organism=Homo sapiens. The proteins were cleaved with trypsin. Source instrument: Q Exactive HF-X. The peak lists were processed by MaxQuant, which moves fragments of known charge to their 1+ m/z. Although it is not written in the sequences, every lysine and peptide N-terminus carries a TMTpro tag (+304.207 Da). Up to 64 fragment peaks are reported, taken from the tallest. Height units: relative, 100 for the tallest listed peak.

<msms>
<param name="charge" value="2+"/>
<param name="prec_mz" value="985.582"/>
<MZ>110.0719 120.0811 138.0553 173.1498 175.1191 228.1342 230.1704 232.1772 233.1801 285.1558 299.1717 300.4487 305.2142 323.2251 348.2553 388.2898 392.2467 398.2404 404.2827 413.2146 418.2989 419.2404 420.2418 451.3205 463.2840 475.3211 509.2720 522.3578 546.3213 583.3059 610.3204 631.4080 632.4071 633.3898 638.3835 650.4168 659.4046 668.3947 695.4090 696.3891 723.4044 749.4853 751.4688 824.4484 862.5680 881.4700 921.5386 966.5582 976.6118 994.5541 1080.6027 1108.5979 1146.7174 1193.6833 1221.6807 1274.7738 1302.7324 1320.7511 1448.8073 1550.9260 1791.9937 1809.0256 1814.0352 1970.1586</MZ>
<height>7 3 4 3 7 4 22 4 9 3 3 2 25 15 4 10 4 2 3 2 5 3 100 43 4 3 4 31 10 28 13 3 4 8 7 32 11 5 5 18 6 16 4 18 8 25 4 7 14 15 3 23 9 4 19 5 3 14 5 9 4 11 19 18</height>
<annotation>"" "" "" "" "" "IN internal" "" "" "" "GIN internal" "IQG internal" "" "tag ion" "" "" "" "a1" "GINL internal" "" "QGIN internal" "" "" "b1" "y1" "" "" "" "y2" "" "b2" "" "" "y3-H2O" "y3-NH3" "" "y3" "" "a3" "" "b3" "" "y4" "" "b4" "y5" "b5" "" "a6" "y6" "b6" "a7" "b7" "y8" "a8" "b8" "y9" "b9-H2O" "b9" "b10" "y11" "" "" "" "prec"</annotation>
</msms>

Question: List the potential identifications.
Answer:
1) N[Deamidated]YIQGINLVQAK (prob. 0.99)

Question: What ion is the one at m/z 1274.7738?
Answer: The identity of the m/z 1274.7738 peak is y9: the last 9 residues (QGINLVQAK), charge 1+.

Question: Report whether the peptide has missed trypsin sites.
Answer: None present.

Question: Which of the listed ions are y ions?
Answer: y1, y2, y3, y4, y5, y6, y8, y9 and y11.